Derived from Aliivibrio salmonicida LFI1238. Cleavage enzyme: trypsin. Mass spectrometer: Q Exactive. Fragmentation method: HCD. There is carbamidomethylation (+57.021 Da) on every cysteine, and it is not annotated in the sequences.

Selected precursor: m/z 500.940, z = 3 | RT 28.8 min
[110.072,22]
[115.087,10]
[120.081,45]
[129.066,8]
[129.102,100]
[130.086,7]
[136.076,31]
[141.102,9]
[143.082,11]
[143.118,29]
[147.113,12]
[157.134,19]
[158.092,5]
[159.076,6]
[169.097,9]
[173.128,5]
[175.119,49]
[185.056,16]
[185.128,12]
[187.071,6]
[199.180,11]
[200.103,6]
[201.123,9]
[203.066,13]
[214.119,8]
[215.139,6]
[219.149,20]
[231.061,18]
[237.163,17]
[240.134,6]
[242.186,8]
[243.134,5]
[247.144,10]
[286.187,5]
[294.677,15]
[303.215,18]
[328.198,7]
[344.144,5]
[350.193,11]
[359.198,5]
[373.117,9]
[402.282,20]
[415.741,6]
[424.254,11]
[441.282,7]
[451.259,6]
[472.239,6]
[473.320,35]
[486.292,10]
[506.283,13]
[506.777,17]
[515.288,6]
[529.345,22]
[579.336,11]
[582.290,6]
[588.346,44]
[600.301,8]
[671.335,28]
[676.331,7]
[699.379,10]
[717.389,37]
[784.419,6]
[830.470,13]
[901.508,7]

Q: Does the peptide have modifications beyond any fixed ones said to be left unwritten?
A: Nope.

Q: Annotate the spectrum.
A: 175.119: y1, 303.215: y2, 402.282: y3, 473.320: y4, 237.163: y4²⁺, 588.346: y5, 294.677: y5²⁺, 717.389: y6, 359.198: y6²⁺, 830.470: y7, 415.741: y7²⁺, 901.508: y8, 451.259: y8²⁺, 515.288: y9²⁺, 579.336: y10²⁺, 424.254: y11³⁺, 231.061: b2, 344.144: b3, 472.239: b4, 600.301: b5, 671.335: b6, 784.419: b7, 158.092: y1-NH3, 286.187: y2-NH3, 699.379: y6-H2O, 350.193: y6-H2O²⁺, 506.283: y9-H2O²⁺, 506.777: y9-NH3²⁺, 582.290: b5-H2O, 203.066: a2, 157.134: int(AL-CO), 159.076: int(DA-CO), 185.128: int(AL), 187.071: int(DA), 200.103: int(QA), 215.139: int(LE-CO), 242.186: int(LK), 243.134: int(LE), 328.198: int(KQA), 441.282: int(LKQA)

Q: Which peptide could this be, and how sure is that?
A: {"DDLKQALEDAVKR": "99%"}